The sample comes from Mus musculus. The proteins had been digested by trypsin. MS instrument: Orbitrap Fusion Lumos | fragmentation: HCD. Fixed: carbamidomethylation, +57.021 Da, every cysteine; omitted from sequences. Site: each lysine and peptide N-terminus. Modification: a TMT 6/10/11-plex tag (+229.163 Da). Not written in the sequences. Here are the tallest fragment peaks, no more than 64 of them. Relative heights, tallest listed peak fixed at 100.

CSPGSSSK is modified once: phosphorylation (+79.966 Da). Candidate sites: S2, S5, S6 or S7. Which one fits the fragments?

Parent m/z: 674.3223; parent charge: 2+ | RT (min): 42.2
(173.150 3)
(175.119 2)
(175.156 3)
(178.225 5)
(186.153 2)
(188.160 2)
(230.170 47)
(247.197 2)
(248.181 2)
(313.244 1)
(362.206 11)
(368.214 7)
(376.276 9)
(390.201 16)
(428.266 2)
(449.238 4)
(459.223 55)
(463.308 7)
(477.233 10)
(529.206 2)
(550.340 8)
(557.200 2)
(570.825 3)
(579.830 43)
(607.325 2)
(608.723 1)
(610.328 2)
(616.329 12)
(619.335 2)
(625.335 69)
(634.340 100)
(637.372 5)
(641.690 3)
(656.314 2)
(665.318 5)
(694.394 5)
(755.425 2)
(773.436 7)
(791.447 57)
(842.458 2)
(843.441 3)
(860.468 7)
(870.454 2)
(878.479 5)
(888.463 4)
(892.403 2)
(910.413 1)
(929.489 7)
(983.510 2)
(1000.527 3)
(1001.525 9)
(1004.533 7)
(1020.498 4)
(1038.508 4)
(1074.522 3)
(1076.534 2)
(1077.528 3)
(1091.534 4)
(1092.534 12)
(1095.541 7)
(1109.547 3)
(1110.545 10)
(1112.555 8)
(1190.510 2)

The site is S2, and the peptide is written CS[Phospho]PGSSSK. The signal assigned to y4 at 637.372, y5 at 694.394 and y6 at 791.447 is compatible with S2 and not with S5. For y3 at 550.340, y4 at 637.372 and y6 at 791.447, S2 gives a match and placement on S6 gives none. Judged by y2 at 463.308, y3 at 550.340 and y6 at 791.447, the fit is to S2 and not to S7.

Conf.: near certain
Fragment matches:
| m/z | ion |
|---|---|
| 230.17 | whole tag |
| 362.21 | a1 |
| 376.28 | y1 |
| 390.20 | b1 |
| 459.22 | b2-H3PO4 |
| 463.31 | y2 |
| 529.21 | a2 |
| 550.34 | y3 |
| 557.20 | b2 |
| 625.34 | precursor-H3PO4++ |
| 637.37 | y4 |
| 665.32 | precursor-H2O++ |
| 694.39 | y5 |
| 773.44 | y6-H2O |
| 791.45 | y6 |
| 860.47 | y7-H3PO4 |